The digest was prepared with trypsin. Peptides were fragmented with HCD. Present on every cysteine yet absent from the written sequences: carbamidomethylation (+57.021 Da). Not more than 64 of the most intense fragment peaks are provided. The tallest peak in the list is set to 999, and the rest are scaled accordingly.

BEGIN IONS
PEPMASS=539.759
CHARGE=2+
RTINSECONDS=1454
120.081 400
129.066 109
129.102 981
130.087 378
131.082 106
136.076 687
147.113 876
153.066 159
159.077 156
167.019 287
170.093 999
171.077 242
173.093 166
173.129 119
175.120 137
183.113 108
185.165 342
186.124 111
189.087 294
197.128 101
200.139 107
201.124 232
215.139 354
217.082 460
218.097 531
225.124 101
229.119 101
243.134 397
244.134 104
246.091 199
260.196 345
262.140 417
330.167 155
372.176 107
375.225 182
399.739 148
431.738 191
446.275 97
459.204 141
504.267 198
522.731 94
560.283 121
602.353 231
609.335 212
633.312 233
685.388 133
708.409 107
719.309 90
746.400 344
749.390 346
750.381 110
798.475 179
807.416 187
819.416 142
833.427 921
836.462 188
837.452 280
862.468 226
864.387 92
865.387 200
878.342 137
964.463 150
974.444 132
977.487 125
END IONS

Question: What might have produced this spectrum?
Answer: NMSLEEIDK, probability 99%

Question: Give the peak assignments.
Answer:
  129.102 y1-H2O
  833.427 y7
  147.113 y1
  218.097 a2
  262.140 y2
  130.087 y1-NH3
  746.400 y6
  633.312 y5
  246.091 b2
  504.267 y4
  375.225 y3
  330.167 SLE internal
  964.463 y8
  372.176 LEE internal
Probably mixed in: LEQVYSIAR/2 at m/z 539.80, with y1 175.120, b2 243.134, y4 446.275, y5 609.335, y6 708.409, y7 836.462